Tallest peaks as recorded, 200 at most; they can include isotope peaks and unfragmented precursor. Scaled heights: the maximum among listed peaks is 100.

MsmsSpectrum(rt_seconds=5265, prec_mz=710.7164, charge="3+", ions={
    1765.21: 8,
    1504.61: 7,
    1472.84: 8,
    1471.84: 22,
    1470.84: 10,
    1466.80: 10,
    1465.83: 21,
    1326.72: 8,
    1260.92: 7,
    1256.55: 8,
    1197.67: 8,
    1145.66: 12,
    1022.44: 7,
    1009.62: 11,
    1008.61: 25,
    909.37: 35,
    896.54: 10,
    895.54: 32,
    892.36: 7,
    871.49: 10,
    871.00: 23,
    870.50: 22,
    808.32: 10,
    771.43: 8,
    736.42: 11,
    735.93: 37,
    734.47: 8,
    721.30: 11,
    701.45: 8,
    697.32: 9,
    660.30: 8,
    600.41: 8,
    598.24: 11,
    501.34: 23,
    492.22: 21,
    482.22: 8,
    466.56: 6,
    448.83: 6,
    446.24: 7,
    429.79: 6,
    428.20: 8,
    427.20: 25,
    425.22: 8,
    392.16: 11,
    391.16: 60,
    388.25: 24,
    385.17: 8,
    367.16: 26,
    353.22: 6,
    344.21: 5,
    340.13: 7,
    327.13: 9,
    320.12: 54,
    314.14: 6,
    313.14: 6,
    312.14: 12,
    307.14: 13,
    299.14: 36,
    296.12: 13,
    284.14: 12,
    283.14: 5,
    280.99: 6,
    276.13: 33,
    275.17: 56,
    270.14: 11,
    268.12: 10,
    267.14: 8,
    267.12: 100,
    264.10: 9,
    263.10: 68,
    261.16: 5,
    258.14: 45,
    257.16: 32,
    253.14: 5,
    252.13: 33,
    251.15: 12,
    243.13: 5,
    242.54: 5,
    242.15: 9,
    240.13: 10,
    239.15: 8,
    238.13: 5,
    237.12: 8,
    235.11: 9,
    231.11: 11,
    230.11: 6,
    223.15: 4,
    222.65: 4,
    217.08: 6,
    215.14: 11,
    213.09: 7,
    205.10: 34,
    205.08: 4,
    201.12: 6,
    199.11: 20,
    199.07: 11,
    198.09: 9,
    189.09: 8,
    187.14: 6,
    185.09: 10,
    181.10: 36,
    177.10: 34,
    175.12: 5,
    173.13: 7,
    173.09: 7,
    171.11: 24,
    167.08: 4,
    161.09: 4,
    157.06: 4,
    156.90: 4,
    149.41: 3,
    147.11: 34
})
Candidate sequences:
1. AGFDPTAPDLHLGHTVLIQK (confidence 99%)
Elemental formula: C97H152N26O28
Calculated monoisotopic mass: 2129.1269 Da
Precursor mass error: +0.2 ppm
Explained intensity: 40%
Bond coverage: 13 of 19
Protein match: Tyrosine--tRNA ligase (tyrS, P56417)
Position in protein: 43-62
Stretches of unproven order: A1-F3, P5-T6, P8-L10, G13-H14
Marked peaks: y_1 at 147.11 | internal PTA-H2O at 252.13 | internal PTA-H2O M+1 at 253.14 | y_2-H2O at 257.16 | y_2-NH3 at 258.14 | internal PTA at 270.14 | y_2 at 275.17 | b_3 at 276.13 | internal DPT-H2O at 296.12 | internal DPT at 314.14 | internal GFD at 320.12 | y_3 at 388.25 | b_4 at 391.16 | b_4 M+1 at 392.16 | internal PTAPD at 482.22 | y_4 at 501.34 | y_5 at 600.41 | b_7 at 660.30 | y_6 at 701.45 | y_13++ at 735.93 | y_13++ M+1 at 736.42 | y_14++ at 771.43 | y_16++ at 870.50 | y_16++ M+1 at 871.00 | y_8 at 895.54 | y_8 M+1 at 896.54 | y_9 at 1008.61 | y_9 M+1 at 1009.62 | y_10 at 1145.66 | y_13 at 1470.84

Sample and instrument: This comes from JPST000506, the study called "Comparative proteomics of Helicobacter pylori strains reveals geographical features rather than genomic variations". Conditions of this sample: organism: Helicobacter pylori. Digested with trypsin.